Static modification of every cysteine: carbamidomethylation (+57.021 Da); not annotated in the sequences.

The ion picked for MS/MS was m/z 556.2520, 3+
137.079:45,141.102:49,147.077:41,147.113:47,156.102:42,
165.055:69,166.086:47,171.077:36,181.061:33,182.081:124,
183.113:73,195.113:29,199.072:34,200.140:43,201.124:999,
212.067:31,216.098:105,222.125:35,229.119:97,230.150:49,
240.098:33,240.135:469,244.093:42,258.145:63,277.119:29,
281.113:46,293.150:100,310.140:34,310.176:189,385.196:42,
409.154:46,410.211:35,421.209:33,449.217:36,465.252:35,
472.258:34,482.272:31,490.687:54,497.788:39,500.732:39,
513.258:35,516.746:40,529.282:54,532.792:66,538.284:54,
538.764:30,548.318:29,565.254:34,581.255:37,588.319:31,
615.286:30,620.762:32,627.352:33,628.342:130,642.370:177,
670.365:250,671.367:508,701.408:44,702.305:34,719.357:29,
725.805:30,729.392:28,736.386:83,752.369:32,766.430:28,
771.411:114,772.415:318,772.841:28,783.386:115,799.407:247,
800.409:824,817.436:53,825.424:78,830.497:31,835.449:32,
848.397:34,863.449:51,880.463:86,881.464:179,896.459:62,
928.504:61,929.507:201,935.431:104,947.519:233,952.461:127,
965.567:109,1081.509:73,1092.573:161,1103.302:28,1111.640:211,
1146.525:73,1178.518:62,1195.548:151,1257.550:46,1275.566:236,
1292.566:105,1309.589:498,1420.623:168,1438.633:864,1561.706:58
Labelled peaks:
y1	182.081
a2	201.124
b2	229.119
y2	310.140
y3-NH3	449.217
y5-NH3	719.357
y5	736.386
y6-NH3	848.397
y7-NH3	935.431
y7	952.461
y8	1081.509
y9-NH3	1178.518
y9	1195.548
y10-NH3	1292.566
y10	1309.589
y11-H2O	1420.623
y11	1438.633
Likeliest peptide: DLENNESENRRQY
P(correct): 99%
Close rivals: nothing close
PTMs: none
Chemical formula: C66H103N23O28
Error: -0.1 ppm
Matched intensity: 32%
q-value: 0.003

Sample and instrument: This sample is of Caenorhabditis elegans origin. Conditions of this sample: strain: syp-4::ha(ie29); gfp::cosa-1(meIs8); genotype: HA-tagged SYP-4, GFP-tagged COSA-1; material: meiotic nuclei from germline; time: young adult (48 hours after L1); medium: peptone-enriched nematode growth medium with E. coli OP50; treatment: bait: anti-HA antibody (SYP-4::HA); extract: anti-HA immunoprecipitation, in-gel digestion. Digestion: chymotrypsin.